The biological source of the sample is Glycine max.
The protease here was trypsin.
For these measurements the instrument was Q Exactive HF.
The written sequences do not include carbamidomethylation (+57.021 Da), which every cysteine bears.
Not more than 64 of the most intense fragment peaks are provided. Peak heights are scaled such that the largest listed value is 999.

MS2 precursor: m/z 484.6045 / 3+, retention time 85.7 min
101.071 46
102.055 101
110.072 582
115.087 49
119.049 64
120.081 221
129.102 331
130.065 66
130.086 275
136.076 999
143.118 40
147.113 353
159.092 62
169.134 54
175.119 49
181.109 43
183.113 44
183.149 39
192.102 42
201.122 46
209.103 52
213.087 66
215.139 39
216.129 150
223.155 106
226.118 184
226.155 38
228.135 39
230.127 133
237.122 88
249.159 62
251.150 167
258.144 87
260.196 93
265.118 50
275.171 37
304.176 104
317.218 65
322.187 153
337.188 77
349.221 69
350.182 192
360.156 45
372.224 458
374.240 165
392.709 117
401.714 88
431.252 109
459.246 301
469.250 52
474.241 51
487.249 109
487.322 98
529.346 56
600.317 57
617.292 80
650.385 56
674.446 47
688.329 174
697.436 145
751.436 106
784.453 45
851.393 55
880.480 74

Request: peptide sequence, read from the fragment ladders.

Neutral precursor mass: 1450.792 Da, from m/z 484.6045 at charge 3+.

In the y series, reading runs from the C-terminus and begins at water plus a proton (19.018):
y1 147.113: +128.095 = K
y2 260.196: +113.083 = L/I
y3 317.218: +57.022 = G
y4 374.240: +57.022 = G
y5 487.322: +113.082 = L/I
y6 650.385: +163.063 = Y
y7 751.436: +101.051 = T
y8 880.480: +129.044 = E
Delta mass, final y ion to intact peptide (MH+): 571.32 = residues not identified by this step

b ladder as read from the N-terminus, with a proton (1.007) as the base:
b2 251.150: +250.143 = a gap that may be H + L/I (this step gives no order)
b3 322.187: +71.037 = A
b4 459.246: +137.059 = H

Between the cleavages of b 459.246 and y 880.480, by the precursor mass: 113.08 = L/I

The steps fix [250.143]AHLETYLGGLK, where a mass stands for residues that they leave open. L stands for leucine or isoleucine, which have the same mass.

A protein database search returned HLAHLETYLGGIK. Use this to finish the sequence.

- HL: calculated 250.143, observed 250.143
Peptide mass: 1450.793 Da (calculated).

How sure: near certain
Peaks accounted for:
102.055 → imm E
110.072 → imm H
129.102 → y1-H2O
130.086 → y1-NH3
136.076 → imm Y
147.113 → y1
181.109 → int(AH-CO)
209.103 → int(AH)
223.155 → a2
228.135 → int(LGG)
230.127 → b4++
237.122 → int(TY-CO)
251.150 → b2
260.196 → y2
265.118 → int(TY)
304.176 → b3-H2O
317.218 → y3
322.187 → b3
374.240 → y4
392.709 → b7-H2O++
401.714 → b7++
431.252 → a4
459.246 → b4
474.241 → b8-H2O++
487.322 → y5
650.385 → y6
751.436 → y7
880.480 → y8
Apparently also in the isolation window: KPDFEAYIDPQK, charge 3, m/z 484.24; its peaks: b2 226.155, y2 275.171, y3 372.224, y4 487.249, b5 617.292, b6 688.329, b7 851.393